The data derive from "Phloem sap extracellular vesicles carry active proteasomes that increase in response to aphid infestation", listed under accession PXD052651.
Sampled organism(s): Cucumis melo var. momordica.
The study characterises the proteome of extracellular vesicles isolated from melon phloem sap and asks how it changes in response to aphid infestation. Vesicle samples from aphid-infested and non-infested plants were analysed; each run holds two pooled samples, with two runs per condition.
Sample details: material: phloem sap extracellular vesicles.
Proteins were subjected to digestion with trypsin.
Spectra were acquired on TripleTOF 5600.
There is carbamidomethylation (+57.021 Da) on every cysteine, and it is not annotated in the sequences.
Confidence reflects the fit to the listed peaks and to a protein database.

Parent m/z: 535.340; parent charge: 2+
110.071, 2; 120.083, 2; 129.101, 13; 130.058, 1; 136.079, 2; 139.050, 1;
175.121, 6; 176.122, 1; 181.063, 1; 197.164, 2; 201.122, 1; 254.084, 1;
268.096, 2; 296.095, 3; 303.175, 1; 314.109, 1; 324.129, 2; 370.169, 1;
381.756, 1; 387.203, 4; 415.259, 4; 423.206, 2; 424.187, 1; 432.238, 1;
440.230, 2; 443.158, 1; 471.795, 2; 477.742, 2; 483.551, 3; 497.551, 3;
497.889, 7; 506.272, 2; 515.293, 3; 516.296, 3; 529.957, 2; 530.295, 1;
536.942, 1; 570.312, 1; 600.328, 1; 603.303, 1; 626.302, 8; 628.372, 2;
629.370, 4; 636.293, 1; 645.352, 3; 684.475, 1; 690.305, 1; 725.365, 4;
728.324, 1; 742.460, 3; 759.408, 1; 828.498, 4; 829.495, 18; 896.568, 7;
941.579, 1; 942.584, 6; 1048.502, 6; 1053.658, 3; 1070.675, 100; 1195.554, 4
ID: KLSLIKPDR (90%)
Mods: none
Chemical formula: C48H88N14O13
Calculated monoisotopic mass: 1068.6655 Da
Intensity explained: 9%
Bond coverage: 6 of 8
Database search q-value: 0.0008
Protein match: Protein SIEVE ELEMENT OCCLUSION B (E6C27_scaffold501G001880, A0A5A7V141)
Position in protein: 8-16
Observed mass: 1068.665 Da
Order not fixed by the main ion series: S3-L4, P7-D8
Assigned peaks:
| m/z | ion |
|---|---|
| 175.121 | y1 |
| 176.122 | y1 M+1 |
| 370.169 | y3-NH3 |
| 387.203 | y3 |
| 515.293 | y4 |
| 628.372 | y5 |
| 828.498 | y7 |
| 941.579 | y8 |